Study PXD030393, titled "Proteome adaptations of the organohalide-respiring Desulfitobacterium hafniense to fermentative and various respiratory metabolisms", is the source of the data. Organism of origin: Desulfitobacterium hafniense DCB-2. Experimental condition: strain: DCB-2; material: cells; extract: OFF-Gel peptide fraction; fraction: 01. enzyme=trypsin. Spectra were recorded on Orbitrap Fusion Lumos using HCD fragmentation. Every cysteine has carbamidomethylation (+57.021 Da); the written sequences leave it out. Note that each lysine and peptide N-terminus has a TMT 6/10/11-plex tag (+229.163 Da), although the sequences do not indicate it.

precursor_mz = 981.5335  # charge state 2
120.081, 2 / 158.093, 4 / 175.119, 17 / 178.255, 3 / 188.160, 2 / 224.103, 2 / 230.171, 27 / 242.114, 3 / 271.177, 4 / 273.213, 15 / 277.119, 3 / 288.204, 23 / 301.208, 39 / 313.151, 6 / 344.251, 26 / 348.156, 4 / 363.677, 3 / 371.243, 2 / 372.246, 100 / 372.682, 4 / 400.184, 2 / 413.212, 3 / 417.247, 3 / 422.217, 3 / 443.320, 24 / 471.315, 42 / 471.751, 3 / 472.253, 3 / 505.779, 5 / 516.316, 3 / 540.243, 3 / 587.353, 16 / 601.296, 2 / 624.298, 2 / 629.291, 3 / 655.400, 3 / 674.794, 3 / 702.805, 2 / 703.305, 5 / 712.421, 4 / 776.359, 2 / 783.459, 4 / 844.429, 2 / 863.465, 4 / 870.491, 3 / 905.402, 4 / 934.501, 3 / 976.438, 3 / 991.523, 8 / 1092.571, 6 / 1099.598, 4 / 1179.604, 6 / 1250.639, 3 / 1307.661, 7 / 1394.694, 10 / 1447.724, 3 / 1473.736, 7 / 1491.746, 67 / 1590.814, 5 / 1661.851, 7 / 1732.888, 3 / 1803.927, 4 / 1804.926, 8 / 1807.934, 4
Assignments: imm(F) (120.081) | y1-NH3 (158.093) | y1 (175.119) | int. PSG-H2O (224.103) | tag ion (230.171) | int. PSG (242.114) | y2-NH3 (271.177) | a1 (273.213) | int. FE (277.119) | y2 (288.204) | b1 (301.208) | int. PSGA (313.151) | a2 (344.251) | int. AFE (348.156) | b2 (372.246) | int. PSGAS (400.184) | y3 (417.247) | a3 (443.320) | b3 (471.315) | y4 (516.316) | y5 (587.353) | b5 (655.400) | b6 (712.421) | b7 (783.459) | y7 (863.465) | b8 (870.491) | y8 (934.501) | y9 (991.523) | y10 (1092.571) | b11 (1099.598) | y11 (1179.604) | y12 (1250.639) | y13 (1307.661) | y14 (1394.694) | y15-H2O (1473.736) | y15 (1491.746) | y16 (1590.814) | y17 (1661.851)
Hits: {"AAVPSGASTGAFEAVELR": "99%"}
PTMs: only the fixed ones | Elemental formula: C83[13C]4H141N22[15N]O28 | Monoisotopic mass: 1961.0421 Da | Matched intensity: 86% | Residues whose order the peaks leave open: F12-E13